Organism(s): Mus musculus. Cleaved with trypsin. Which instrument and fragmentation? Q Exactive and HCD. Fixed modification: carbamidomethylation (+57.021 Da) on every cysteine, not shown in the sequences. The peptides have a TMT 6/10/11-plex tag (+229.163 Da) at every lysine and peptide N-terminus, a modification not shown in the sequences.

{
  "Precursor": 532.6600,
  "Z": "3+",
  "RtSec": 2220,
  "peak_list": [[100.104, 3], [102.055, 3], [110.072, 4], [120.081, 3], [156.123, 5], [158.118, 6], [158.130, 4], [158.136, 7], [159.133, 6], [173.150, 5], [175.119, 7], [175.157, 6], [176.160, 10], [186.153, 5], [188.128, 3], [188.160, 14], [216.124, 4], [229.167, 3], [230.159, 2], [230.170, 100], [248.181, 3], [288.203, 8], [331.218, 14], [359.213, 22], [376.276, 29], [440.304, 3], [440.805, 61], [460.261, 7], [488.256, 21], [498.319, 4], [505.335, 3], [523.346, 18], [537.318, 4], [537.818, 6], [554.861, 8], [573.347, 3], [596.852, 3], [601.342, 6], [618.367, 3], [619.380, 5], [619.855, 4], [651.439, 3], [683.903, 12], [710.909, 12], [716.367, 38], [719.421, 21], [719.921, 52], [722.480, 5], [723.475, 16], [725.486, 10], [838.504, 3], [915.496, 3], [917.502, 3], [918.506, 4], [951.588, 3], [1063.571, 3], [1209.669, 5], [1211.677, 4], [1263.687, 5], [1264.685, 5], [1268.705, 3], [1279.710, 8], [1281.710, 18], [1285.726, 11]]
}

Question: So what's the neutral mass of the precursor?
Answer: 1594.958 Da, where the mass equals 3 times (m/z − 1.00728).

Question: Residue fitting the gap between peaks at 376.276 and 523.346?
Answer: The gap comes to 147.070. The residue that fits is phenylalanine (F), residue mass 147.068.

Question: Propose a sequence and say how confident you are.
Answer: EELDKFK (99%)

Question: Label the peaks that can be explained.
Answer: whole tag = 230.170; y3^2 = 440.805; b4 = 716.367; y1 = 376.276; b1 = 359.213; b2 = 488.256; y2 = 523.346; a1 = 331.218; y5^2 = 554.861; a2 = 460.261; b3 = 601.342; b5^2 iso1 = 537.818; y6^2 = 619.380; b5^2 = 537.318; y4^2 = 498.319; imm. E = 102.055; y2-18 = 505.335; a3 = 573.347; imm. F = 120.081

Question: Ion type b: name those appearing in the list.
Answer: b1, b2, b3, b4 and b5.

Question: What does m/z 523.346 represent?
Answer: Assignment for m/z 523.346: y2, i.e. the last 2 residues (FK), charge 1+.

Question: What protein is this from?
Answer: Tight junction-associated protein 1 (Tjap1, Q9DCD5), residues 86 to 92.